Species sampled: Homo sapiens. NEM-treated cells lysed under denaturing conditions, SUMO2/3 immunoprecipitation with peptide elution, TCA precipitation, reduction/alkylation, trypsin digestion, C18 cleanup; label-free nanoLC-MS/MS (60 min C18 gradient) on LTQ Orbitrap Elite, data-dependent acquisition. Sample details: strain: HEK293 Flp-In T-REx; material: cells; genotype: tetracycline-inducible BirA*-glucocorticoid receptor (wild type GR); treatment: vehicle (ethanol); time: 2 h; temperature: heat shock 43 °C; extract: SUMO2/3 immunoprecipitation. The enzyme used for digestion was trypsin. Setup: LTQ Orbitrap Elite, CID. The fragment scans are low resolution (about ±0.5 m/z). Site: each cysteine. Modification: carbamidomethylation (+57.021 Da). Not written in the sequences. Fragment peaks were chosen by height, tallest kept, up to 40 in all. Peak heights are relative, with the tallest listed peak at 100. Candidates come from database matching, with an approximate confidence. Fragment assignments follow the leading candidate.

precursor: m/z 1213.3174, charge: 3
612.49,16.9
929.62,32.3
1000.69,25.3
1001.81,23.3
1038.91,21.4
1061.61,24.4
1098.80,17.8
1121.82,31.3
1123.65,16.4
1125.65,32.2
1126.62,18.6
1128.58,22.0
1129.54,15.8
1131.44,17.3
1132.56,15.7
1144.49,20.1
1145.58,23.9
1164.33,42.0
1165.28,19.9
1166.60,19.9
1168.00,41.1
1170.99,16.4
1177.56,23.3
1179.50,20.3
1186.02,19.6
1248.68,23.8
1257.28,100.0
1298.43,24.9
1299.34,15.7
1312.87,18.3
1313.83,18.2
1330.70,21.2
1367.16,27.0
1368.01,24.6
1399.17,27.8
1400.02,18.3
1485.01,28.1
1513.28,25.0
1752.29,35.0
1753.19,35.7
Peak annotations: 612.49 [y5], 929.62 [y8], 1000.69 [y9], 1123.65 [y31(3+)], 1125.65 [b10], 1126.62 [b10 isotope], 1257.28 [y24(2+)], 1312.87 [y12], 1313.83 [y12 isotope], 1330.70 [y25(2+)], 1399.17 [y26(2+)], 1485.01 [y14], 1513.28 [y28(2+)], 1752.29 [y17], 1753.19 [y17 isotope]
Peptide call: VIGTLEEVHM(+15.99)PQN(+0.98)GINHPGITALAQAFAVNPLLR [70%]; alternatively VIGTLEEVHM(+15.99)PQ(+0.98)NGINHPGITALAQAFAVNPLLR [5%]; alternatively VIGTLEEVHM(+15.99)PQNGIN(+0.98)HPGITALAQAFAVNPLLR [5%]
Too few site-determining ions to place the modification firmly.
Taxon: Homo sapiens; Precursor neutral mass: 3636.930 Da